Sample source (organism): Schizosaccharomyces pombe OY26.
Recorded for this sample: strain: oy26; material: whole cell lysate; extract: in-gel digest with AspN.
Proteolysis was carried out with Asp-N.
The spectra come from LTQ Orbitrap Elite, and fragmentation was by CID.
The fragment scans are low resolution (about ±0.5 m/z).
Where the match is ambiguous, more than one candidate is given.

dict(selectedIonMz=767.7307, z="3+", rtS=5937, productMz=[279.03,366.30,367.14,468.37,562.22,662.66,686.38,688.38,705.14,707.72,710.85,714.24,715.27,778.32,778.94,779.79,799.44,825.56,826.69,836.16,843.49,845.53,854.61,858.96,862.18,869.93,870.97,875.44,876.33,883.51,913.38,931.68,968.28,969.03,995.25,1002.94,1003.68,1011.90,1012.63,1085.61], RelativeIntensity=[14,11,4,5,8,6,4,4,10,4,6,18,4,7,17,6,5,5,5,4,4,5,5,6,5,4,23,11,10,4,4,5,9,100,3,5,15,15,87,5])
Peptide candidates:
1) DAIGHIFASTAKTLEPSPVSPY | 0.90
Mods: none | Theoretical neutral mass: 2300.1689 Da | Precursor mass error: +0.6 ppm | Intensity explained: 24% | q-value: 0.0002 | Protein match: Uncharacterized carboxypeptidase C24C9.08 (SPAC24C9.08, O13968) | Residues the ladder does not order: D1-A8, S9-L14, P16-S17, P18-V19, P21-Y22
Fragment matches:
  279.03 y2
  366.30 y3
  562.22 y5
  875.44 y8
  825.56 b8
  714.24 b14++
  778.32 b15++
  968.28 b19++
  1011.90 b20++
  705.14 b14-H2O++
  367.14 y3 isotope